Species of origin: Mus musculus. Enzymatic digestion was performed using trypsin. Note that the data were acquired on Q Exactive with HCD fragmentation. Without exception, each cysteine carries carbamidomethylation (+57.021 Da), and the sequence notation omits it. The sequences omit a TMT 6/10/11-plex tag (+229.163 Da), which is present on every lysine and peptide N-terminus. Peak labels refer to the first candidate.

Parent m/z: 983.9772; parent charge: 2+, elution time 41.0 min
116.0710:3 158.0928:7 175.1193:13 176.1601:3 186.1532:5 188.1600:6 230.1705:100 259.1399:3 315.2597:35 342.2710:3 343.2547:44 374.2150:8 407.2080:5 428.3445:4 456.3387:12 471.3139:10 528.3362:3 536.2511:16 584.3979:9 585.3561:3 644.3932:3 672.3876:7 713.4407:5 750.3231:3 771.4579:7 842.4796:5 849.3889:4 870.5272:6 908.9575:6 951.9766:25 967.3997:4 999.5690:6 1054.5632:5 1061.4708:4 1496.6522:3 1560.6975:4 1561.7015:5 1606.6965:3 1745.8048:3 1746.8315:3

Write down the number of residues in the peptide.
The peptide is 15 residues long.

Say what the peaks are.
175.1193 -> y1, 374.2150 -> y4, 750.3231 -> y7, 849.3889 -> y8, 343.2547 -> b1, 456.3387 -> b2, 584.3979 -> b3, 713.4407 -> b4, 842.4796 -> b5, 158.0928 -> y1-NH3, 1061.4708 -> y10-CH4SO, 1560.6975 -> y14-CH4SO, 1606.6965 -> y14-H2O, 1054.5632 -> b7-CH4SO, 315.2597 -> a1, 428.3445 -> a2, 951.9766 -> p-CH4SO 2+, 230.1705 -> cleaved tag, 1561.7015 -> y14-CH4SO iso1

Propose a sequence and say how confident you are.
IIQEEM(+15.99)EVCSEAAGR
Estimated probability: 98%
Probably mixed in: IQGGSVVEMQGDEMTR, 2+, precursor 983.48. Ions: 407.2080 -> y3, 471.3139 -> b2, 528.3362 -> b3, 536.2511 -> y4, 585.3561 -> b4, 672.3876 -> b5, 771.4579 -> b6, 870.5272 -> b7, 967.3997 -> y8, 999.5690 -> b8